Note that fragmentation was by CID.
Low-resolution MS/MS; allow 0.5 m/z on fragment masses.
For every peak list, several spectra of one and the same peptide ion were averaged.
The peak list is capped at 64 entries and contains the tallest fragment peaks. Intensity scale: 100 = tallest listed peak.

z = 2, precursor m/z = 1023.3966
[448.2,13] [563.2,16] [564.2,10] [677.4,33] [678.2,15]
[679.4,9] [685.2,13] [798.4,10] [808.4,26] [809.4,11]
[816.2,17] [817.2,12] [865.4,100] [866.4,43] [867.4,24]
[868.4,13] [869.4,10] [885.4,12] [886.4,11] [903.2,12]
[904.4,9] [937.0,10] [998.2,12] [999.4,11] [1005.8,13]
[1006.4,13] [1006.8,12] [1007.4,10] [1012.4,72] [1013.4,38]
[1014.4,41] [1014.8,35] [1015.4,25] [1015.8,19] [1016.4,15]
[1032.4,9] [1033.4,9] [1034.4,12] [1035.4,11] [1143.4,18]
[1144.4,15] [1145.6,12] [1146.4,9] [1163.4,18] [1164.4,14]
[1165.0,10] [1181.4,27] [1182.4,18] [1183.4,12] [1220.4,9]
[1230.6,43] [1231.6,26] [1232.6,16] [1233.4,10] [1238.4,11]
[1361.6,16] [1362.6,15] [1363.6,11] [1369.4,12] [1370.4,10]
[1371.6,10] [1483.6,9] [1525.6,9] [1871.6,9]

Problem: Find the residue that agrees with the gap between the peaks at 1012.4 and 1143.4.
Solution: Delta = 131.0; match: methionine (M) (residue mass 131.0).

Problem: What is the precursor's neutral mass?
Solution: It comes to 2044.779 Da, via (m/z − 1.00728) × 2.

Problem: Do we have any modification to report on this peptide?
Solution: Yes, carbamidomethylation on C15.

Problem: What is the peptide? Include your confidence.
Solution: GDYADYMSMFGMNDC(cam)IR - firm, 99%

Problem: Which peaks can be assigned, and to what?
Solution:
m/z 448.2: y3
m/z 563.2: y4
m/z 677.4: y5
m/z 808.4: y6
m/z 865.4: y7
m/z 1012.4: y8
m/z 1143.4: y9
m/z 1230.6: y10
m/z 1361.6: y11
m/z 685.2: b6
m/z 816.2: b7
m/z 903.2: b8
m/z 1034.4: b9
m/z 1181.4: b10
m/z 1238.4: b11
m/z 1369.4: b12
m/z 1483.6: b13
m/z 1871.6: b16
m/z 798.4: b7-H2O
m/z 885.4: b8-H2O
m/z 1163.4: b10-H2O
m/z 1220.4: b11-H2O
m/z 1014.4: precursor-H2O++
m/z 809.4: y6 iso1
m/z 866.4: y7 iso1
m/z 1013.4: y8 iso1
m/z 1144.4: y9 iso1
m/z 1164.4: b10-H2O iso1
m/z 1182.4: b10 iso1
m/z 1231.6: y10 iso1
m/z 1362.6: y11 iso1
m/z 1370.4: b12 iso1

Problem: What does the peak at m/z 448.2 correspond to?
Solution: The peak at m/z 448.2 belongs to y3, i.e. the last 3 residues (CIR), charge 1+.

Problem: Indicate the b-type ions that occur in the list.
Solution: b6, b7, b8, b9, b10, b11, b12, b13 and b16.

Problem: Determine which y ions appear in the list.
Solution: y3, y4, y5, y6, y7, y8, y9, y10 and y11.